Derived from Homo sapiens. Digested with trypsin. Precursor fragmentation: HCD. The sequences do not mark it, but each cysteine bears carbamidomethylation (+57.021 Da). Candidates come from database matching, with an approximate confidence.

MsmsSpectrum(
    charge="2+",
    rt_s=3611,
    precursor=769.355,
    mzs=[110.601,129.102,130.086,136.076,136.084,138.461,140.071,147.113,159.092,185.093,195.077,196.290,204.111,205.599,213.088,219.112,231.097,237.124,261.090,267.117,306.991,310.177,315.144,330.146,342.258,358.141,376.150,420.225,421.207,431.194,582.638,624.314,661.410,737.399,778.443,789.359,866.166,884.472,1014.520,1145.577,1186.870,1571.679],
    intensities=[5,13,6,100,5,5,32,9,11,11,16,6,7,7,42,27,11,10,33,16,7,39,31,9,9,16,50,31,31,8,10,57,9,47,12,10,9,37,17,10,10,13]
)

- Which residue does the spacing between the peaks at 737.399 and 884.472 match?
  The gap amounts to 147.073; the matching residue is phenylalanine (F) at residue mass 147.068.

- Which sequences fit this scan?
  ETYMEFLWQYK
Match probability: 0.99
Next best: none found

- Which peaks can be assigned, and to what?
  y1-H2O+: 129.102
y1-NH3+: 130.086
immonium Y: 136.076
y1+: 147.113
immonium W: 159.092
b2-H2O+: 213.088
b2+: 231.097
int(ME): 261.090
y2+: 310.177
int(WQ): 315.144
b3-H2O+: 376.150
y3-H2O+: 420.225
y3-NH3+: 421.207
y4+: 624.314
y5+: 737.399
y6+: 884.472

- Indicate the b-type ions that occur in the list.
  b2.

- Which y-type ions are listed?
  y1, y2, y4, y5 and y6.

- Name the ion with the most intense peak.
  The ion at m/z 136.076 is immonium Y, corresponding to the immonium ion of tyrosine.

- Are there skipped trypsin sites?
  No site was missed.